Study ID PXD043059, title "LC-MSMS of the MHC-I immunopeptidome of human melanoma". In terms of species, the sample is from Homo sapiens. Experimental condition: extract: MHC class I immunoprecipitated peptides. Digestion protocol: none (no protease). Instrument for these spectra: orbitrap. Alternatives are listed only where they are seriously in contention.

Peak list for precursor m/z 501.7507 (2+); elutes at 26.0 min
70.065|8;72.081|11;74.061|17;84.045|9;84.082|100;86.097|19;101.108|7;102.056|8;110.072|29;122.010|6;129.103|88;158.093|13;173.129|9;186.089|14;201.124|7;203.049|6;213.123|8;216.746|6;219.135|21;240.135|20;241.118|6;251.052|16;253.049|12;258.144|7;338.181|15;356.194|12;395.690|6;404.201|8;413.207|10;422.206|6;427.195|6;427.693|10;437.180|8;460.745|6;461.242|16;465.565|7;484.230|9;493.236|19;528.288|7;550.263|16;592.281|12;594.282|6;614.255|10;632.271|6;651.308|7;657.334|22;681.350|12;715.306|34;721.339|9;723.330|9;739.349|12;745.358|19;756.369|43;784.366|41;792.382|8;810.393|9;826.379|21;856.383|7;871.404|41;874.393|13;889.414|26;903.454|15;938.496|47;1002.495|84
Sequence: KELEM(+15.99)HSL, probability 0.50 or KEIEM(+15.99)HSI, probability 0.50
Annotation for the leading candidate:
  84.045 immonium E-H2O
  84.082 immonium K-NH3
  86.097 immonium L/I
  101.108 a1+
  102.056 immonium E
  110.072 immonium H
  201.124 y2-H2O+
  219.135 y2+
  240.135 b2-H2O+
  241.118 b2-NH3+
  258.144 b2+
  338.181 y3-H2O+
  356.194 y3+
  427.195 b7-H2O++
  427.693 b7-NH3++
  493.236 prec-NH3++
  614.255 y5-H2O+
  632.271 y5+
  745.358 y6+
  756.369 a6+
  784.366 b6+
  856.383 y7-H2O+
  871.404 b7+
  874.393 y7+
  1002.495 prec+